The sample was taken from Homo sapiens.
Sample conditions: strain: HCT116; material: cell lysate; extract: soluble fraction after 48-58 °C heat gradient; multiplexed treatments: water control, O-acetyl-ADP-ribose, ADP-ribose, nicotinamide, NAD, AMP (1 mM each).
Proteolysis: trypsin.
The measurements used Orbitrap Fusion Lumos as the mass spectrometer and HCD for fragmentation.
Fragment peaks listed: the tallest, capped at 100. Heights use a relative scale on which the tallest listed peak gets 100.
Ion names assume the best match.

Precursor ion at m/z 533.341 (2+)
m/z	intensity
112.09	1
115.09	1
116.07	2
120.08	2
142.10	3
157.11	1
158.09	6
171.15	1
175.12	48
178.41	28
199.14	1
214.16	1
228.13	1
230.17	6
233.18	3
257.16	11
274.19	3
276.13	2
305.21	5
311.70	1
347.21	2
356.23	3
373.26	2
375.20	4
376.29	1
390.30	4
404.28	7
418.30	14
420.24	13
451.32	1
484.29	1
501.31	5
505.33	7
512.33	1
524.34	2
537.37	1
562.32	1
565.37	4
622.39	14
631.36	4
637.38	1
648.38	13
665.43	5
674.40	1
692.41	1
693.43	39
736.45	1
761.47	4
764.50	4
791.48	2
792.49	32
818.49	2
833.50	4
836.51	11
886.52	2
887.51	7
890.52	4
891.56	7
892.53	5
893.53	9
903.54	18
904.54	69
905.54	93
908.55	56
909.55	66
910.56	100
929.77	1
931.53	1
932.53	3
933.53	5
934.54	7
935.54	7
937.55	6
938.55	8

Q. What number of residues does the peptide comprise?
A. The peptide has 7 residues.

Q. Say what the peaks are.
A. 175.12 = y1, 693.43 = b4, 792.49 = b5, 622.39 = b3, 418.30 = b1, 648.38 = y6, 257.16 = y2-NH3, 891.56 = b6, 158.09 = y1-NH3, 501.31 = y5, 665.43 = a4, 305.21 = cleaved tag, 390.30 = a1, 565.37 = b2, 764.50 = a5, 631.36 = y6-NH3, 375.20 = int FGAV, 274.19 = y2, 356.23 = y3-NH3, 276.13 = int FGA, 524.34 = p-H2O^2, 120.08 = immonium F, 373.26 = y3, 484.29 = y5-NH3, 157.11 = y1-H2O, 537.37 = a2, 228.13 = int GAV, 112.09 = immonium R-NH3

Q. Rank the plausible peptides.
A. [TMTpro]-LFGAVVR
Estimated confidence: 99%